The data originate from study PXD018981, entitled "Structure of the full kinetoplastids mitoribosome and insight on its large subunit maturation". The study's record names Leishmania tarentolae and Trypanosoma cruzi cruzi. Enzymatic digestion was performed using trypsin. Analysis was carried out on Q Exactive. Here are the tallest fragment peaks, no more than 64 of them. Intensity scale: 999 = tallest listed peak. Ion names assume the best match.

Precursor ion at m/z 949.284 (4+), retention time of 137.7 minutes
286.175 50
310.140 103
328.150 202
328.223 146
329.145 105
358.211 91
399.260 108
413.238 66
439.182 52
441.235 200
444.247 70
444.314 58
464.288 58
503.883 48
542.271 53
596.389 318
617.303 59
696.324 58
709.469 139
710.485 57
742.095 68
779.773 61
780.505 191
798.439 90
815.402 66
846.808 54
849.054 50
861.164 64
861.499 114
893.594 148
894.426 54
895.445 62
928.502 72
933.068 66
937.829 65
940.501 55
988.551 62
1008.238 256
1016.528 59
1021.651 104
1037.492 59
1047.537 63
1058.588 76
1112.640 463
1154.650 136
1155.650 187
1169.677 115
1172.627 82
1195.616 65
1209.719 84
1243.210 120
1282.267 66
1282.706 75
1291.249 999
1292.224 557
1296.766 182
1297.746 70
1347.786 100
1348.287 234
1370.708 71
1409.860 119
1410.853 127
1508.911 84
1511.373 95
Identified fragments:
* 596.389 = y5
* 709.469 = y6
* 780.505 = y7
* 893.594 = y8
* 1021.651 = y10
* 1209.719 = y12
* 1296.766 = y13
* 1409.860 = y14
* 1508.911 = y15
* 933.068 = y18^2+
* 1112.640 = y21^2+
* 742.095 = y21^3+
* 1291.249 = y24^2+
* 861.164 = y24^3+
* 1347.786 = y25^2+
* 328.223 = b3
* 399.260 = b4
* 1195.616 = b12-H2O
* 286.175 = internal IAT
* 310.140 = internal EPT-H2O
* 328.150 = internal EPT
* 358.211 = internal LPF
* 441.235 = internal PTEL
* 861.499 = y24^3+ isotope
* 1348.287 = y25^2+ isotope
* 1410.853 = y14 isotope
Candidate peptides:
  TIIATGSEPTELPFLPFDEKVVLSSTGALALPRVPK 0.90
Molecular formula: C175H285N41O52 | Backbone bonds with an ion: 15 of 35 | Precursor neutral mass: 3793.107 Da